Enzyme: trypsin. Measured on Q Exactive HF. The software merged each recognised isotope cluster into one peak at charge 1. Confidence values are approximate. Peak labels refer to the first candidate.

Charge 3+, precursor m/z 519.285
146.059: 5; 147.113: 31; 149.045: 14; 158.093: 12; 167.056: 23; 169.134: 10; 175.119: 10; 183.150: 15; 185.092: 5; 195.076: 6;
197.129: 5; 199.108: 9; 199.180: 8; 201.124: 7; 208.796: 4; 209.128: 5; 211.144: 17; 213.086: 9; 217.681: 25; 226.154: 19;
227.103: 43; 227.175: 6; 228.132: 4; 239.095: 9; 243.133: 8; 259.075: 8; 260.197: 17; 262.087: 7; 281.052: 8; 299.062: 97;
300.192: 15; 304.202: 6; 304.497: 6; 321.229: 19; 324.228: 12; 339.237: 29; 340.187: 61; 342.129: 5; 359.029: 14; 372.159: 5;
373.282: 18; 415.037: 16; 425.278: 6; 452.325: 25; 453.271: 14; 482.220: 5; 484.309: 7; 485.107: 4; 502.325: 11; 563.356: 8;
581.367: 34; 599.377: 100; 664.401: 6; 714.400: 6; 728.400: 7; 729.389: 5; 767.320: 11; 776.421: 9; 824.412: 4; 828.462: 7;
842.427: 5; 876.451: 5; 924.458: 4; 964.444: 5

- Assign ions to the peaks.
  y1	147.113
y2	260.197
y3	373.282
y4	502.325
y5	599.377
y5++	300.192
y6	714.400
b2	226.154
b3	339.237
b4	452.325
b5	581.367
b6	728.400
y4-H2O	484.309
b2-NH3	209.128
b3-H2O	321.229
b5-H2O	563.356
b6-CH4SO	664.401
PLL internal	324.228
PEL internal	340.187
DPE internal	342.129
PLLE internal	453.271

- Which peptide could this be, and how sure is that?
  KPLLEM(ox)NDPELLK (confidence 0.99)

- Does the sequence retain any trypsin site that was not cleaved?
  No missed cleavages.